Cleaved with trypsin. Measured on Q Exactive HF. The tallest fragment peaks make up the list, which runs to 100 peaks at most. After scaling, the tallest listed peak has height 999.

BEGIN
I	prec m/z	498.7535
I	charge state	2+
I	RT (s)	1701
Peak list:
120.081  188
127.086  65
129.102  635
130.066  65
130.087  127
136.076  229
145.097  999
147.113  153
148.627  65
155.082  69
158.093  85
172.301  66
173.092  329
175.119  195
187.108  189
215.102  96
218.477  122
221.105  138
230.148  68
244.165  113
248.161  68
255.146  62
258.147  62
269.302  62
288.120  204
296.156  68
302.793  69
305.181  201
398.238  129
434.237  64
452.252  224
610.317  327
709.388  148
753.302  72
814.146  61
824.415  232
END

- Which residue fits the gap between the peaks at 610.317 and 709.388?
  Measured gap 99.071 versus residue mass 99.068: a match to valine (V).

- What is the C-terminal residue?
  K (lysine).

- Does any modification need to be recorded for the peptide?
  No, none to report.

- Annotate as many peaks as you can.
  y1 at 147.113, y2 at 248.161, y3 at 305.181, y4 at 452.252, y6 at 610.317, y7 at 709.388, y8 at 824.415, b2 at 173.092, b3 at 288.120, y1-H2O at 129.102, y1-NH3 at 130.087, y2-H2O at 230.148, y4-H2O at 434.237, b2-H2O at 155.082, a2 at 145.097, int. DV-CO at 187.108, int. DV at 215.102, int. VGT at 258.147, immonium F at 120.081

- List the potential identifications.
  TADVGTFGTK (confidence 99%)

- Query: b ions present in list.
  b2 and b3.

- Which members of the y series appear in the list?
  y1, y2, y3, y4, y6, y7 and y8.